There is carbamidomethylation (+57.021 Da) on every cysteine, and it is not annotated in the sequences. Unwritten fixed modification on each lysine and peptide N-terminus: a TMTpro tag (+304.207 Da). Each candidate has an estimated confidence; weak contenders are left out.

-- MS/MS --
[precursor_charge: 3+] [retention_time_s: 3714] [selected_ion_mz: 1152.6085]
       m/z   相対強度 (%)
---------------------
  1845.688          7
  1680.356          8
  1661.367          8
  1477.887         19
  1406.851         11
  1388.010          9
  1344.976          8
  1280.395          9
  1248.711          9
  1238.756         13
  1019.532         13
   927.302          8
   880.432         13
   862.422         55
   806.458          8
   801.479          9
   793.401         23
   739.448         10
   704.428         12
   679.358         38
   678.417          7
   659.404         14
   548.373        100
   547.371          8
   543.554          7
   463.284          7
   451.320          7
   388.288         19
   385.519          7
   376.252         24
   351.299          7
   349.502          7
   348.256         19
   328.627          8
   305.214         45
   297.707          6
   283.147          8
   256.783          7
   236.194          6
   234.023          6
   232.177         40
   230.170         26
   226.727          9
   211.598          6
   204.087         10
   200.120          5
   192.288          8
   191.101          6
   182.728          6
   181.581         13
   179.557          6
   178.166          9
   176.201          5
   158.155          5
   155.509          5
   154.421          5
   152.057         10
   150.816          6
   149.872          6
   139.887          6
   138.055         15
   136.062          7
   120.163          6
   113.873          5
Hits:
  ASTDNS[Phospho]PSSKAEDAPAKEEPK, about even
  ASTDNSPSS[Phospho]KAEDAPAKEEPK, less likely
  ASTDNSPS[Phospho]SKAEDAPAKEEPK, less likely
Same sequence; the site is what is uncertain.
Observed mass: 3454.804 Da
Explained peaks for the first candidate:
305.214: tag ion
348.256: a1
376.252: b1
451.320: y1
463.284: b2
548.373: y2
659.404: y3-18
679.358: b4
704.428: PSSK internal
739.448: y8^2
793.401: b5
806.458: y4
862.422: b6-98
1238.756: y5
1248.711: y15^2
1406.851: y7
1477.887: y8

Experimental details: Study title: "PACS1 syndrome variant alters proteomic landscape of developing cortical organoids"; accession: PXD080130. Taxon: Homo sapiens. enzyme=trypsin. Instrument: Orbitrap Fusion Lumos, HCD.